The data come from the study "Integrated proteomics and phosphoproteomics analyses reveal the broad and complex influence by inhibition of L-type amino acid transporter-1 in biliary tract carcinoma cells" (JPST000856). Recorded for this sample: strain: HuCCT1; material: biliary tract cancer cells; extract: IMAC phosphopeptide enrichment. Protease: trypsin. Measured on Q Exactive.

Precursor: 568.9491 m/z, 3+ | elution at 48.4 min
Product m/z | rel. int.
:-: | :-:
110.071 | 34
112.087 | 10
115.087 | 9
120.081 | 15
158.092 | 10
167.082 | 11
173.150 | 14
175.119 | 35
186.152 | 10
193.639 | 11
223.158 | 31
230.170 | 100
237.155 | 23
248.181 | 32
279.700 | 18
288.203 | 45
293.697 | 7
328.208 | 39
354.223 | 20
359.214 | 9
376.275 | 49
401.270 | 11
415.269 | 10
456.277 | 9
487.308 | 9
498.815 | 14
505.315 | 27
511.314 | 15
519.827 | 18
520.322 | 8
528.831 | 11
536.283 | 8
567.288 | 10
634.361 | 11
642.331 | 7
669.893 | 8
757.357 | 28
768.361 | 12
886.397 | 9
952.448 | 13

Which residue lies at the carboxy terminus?
Arginine, written R.

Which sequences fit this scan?
[+229.1629]-RSLS[+79.9663]PSSNSAFSR [99%]

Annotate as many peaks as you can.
{"y1": 175.119, "y5": 567.288, "y7": 768.361, "y9": 952.448, "b1(2+)": 193.639, "b2(2+)": 237.155, "b3(2+)": 293.697, "y1-17": 158.092, "b2-17": 456.277, "b4-98(2+)": 328.208, "precursor-98(3+)": 536.283, "immonium R-17": 112.087, "immonium F": 120.081, "whole tag": 230.170}

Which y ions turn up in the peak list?
y1, y5, y7 and y9.

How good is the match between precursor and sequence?
The m/z calculates to 568.9471, so the error is +3.5 ppm.

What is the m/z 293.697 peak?
The annotation at m/z 293.697 is b3(2+), which stands for the first 3 residues (RSL), charge 2+.